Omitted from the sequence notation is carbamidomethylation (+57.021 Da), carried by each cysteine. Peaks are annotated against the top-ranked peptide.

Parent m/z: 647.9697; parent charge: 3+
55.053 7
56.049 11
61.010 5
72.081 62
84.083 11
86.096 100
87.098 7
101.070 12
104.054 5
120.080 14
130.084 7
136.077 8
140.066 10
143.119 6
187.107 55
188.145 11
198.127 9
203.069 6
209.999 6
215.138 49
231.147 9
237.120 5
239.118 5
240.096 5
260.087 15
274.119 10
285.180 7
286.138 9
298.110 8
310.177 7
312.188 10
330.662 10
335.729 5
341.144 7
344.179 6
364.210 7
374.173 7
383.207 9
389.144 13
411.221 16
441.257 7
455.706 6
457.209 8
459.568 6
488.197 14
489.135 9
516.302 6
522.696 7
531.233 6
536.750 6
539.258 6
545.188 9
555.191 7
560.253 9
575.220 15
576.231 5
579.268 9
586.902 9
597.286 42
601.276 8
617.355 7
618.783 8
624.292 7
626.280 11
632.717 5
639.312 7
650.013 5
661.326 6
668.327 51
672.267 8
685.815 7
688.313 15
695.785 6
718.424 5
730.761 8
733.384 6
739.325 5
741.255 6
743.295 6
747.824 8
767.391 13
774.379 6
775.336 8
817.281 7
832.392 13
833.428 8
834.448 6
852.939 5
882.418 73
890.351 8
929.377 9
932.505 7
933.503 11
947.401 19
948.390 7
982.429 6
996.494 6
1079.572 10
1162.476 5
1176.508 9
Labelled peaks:
y2: 310.177
y3: 411.221
y5: 597.286
y6: 668.327
y7: 767.391
y8: 882.418
b3: 389.144
b4: 575.220
b5: 688.313
b6: 775.336
b8: 947.401
y1-NH3: 130.084
y5-H2O: 579.268
y12-H2O^2: 618.783
y15-H2O^2: 832.392
b8-H2O: 929.377
internal SDG: 260.087
internal DGI: 286.138
V immonium: 72.081
L/I immonium: 86.096
Q immonium: 101.070
M immonium: 104.054
Y immonium: 136.077
L/I immonium+i: 87.098
Candidate sequences:
  MEQWLSDGIDVAGETYK | 99%
Modifications: none
Precursor error: +2.4 ppm
Share of listed intensity explained: 45%
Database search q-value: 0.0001
Taxon: Haloferax mediterranei
Observed mass: 1940.887 Da
Order not fixed by the main ion series: M1-Q3, D7-G8, G13-E14, Y16-K17

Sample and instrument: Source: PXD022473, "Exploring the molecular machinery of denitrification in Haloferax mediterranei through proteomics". The sample was obtained from Haloferax mediterranei ATCC 33500. The sample: strain: R-4 (ATCC 33500); material: membrane fraction (detergent micelles); genotype: wild type; treatment: anaerobic with 50 mM nitrate (denitrifying); time: 6 days anaerobic incubation; medium: 20% salt water with 0.5% yeast extract; extract: Triton X-100 solubilised membrane proteins; method: reversed-phase peptide LC, positive ESI QTOF, Auto MS/MS. Protease for the digest: trypsin. The data were collected using CID fragmentation.